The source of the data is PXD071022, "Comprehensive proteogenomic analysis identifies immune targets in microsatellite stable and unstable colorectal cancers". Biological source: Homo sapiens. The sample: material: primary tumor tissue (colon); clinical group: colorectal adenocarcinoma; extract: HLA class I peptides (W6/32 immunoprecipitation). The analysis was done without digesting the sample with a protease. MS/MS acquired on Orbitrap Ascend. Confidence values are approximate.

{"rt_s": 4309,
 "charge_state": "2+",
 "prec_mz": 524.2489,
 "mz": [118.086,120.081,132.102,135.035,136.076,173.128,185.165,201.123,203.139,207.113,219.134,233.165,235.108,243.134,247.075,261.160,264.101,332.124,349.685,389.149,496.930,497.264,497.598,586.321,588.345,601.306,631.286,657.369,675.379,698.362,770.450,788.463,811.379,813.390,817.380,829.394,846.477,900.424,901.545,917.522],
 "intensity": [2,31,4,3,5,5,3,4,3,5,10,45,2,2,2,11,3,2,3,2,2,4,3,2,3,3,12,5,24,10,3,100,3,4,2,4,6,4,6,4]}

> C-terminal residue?
Histidine (H)

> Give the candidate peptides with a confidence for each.
FSDPNFLAH
Confidence in the match: near certain, 99%

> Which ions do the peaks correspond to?
601.306: y5
698.362: y6
349.685: y6(2+)
813.390: y7
900.424: y8
235.108: b2
332.124: b3-H2O
207.113: a2
120.081: F immonium
Probably mixed in: FIISRTQAL [z=2] - y1 132.102, y2 203.139, b2 261.160, y5 588.345, y6 675.379, y7 788.463, y8 901.545, b8 917.522